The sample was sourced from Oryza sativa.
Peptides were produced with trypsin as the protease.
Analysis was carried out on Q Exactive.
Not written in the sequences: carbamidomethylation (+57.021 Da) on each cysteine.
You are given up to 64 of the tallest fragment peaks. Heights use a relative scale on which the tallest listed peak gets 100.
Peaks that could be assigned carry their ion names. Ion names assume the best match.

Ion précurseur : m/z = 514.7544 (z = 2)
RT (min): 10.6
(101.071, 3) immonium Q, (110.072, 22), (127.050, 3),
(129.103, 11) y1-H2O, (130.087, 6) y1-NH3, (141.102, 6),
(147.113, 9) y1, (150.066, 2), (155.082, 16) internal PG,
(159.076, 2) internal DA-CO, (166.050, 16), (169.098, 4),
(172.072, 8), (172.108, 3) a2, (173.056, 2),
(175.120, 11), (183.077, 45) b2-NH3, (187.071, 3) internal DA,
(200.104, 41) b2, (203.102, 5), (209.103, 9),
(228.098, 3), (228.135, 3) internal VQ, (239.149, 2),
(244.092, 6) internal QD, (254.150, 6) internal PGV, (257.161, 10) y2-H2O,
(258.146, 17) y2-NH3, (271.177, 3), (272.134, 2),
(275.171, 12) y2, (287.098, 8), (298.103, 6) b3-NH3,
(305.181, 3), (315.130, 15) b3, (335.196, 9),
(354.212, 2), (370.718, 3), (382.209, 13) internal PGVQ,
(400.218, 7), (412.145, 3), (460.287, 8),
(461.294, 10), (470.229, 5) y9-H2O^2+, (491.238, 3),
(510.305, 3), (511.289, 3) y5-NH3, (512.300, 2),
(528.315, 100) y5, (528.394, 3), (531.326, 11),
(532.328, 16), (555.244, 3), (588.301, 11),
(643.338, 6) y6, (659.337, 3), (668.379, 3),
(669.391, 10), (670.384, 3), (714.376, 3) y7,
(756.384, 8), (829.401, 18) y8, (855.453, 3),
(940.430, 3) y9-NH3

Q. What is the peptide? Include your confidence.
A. AQDADPGVQK (very high)

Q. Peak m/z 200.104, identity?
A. m/z: 200.104 | Ion: b2 | Description: the first 2 residues (AQ), charge 1+

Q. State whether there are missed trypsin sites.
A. None were missed.